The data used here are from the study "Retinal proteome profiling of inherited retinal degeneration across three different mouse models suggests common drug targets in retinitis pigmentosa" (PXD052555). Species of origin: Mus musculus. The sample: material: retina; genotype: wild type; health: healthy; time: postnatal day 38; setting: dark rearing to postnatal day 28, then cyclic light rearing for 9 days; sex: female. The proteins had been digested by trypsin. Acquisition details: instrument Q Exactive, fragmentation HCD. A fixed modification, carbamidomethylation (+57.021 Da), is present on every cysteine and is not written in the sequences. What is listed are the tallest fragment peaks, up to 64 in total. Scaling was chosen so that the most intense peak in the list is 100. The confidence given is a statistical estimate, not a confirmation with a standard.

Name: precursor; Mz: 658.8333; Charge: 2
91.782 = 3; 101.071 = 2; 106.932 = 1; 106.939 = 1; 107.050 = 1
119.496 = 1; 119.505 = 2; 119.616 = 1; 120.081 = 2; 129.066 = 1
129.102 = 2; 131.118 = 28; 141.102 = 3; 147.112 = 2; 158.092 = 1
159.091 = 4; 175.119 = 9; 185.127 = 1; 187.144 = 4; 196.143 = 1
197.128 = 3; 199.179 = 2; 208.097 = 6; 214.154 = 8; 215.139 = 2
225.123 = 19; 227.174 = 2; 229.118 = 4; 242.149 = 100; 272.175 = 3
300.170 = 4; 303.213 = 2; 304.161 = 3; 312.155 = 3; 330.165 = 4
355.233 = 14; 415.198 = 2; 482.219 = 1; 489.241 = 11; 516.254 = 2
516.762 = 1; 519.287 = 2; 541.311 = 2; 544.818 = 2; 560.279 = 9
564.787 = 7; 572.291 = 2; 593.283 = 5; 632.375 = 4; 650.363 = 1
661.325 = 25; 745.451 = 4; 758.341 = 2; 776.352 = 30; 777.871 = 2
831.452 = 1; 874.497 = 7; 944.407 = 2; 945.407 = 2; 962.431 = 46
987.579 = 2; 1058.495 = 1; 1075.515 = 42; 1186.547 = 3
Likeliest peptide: LQIWDTAGQER (prob. 50%); LQLWDTAGQER (prob. 50%)
Mass alone cannot separate the I and L versions.
Observed mass: 1315.652 Da
Fragment assignments (first sequence): immonium Q = 101.071; int AG = 129.066; y(1)-NH3 = 158.092; immonium W = 159.091; y(1) = 175.119; a(2) = 214.154; b(2)-NH3 = 225.123; b(2) = 242.149; int IW-CO = 272.175; int IW = 300.170; y(2) = 304.161; b(3) = 355.233; int IWD = 415.198; y(4) = 489.241; b(4) = 541.311; y(5) = 560.279; y(10)-H2O(2+) = 593.283; y(6) = 661.325; y(7)-H2O = 758.341; y(7) = 776.352; y(8)-NH3 = 945.407; y(8) = 962.431; y(9)-NH3 = 1058.495; y(9) = 1075.515; y(10)-NH3 = 1186.547